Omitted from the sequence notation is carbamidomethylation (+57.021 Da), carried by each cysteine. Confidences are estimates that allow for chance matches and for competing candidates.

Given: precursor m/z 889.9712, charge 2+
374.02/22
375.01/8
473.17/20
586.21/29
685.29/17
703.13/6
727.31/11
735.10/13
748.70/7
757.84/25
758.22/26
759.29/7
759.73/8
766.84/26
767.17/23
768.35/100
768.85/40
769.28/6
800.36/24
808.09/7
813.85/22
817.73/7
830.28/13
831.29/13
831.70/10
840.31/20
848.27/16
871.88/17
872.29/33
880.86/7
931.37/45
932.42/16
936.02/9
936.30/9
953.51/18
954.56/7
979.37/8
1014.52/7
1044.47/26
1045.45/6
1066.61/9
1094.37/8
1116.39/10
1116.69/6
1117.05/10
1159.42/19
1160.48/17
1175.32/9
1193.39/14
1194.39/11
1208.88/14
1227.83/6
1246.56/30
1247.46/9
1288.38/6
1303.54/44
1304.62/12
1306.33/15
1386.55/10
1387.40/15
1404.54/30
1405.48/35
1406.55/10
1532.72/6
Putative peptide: VFQTGSDIMDVLVNLK
Probability: 99%
Mods: none | Theoretical neutral mass: 1777.9284 Da | Error: -0.3 ppm | Intensity explained: 54% | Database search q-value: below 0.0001 | Stretches of unproven order: N14-K16
Ion assignments:
931.37  y8
1303.54  y12
1405.48  b13
1404.54  y13
1246.56  y11
586.21  y5
766.84  y14++
1044.47  y9
800.36  y7
374.02  y3
473.17  y4
840.31  y15++
1159.42  y10
1160.48  y10 M+1
685.29  y6
932.42  y8 M+1
848.27  b8
1193.39  b11
830.28  b8-H2O
735.10  b7
1304.62  y12 M+1
1194.39  b11 M+1
1406.55  b13 M+1
1386.55  y13-H2O
1175.32  b11-H2O
1247.46  y11 M+1
375.01  b3
979.37  b9
1094.37  b10
880.86  precursor-H2O++
1045.45  y9 M+1
1532.72  y14
1288.38  b12-H2O

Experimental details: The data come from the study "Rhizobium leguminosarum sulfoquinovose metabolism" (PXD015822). Origin (species): Rhizobium cf. leguminosarum. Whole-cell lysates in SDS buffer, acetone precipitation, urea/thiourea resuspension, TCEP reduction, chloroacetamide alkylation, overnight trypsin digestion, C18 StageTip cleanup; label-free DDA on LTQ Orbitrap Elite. Recorded for this sample: material: whole cell lysate; treatment: sulfoquinovose. Proteins were proteolysed with trypsin. MS instrument: LTQ Orbitrap Elite | fragmentation: CID. MS2 resolution: low (0.5 m/z tolerance).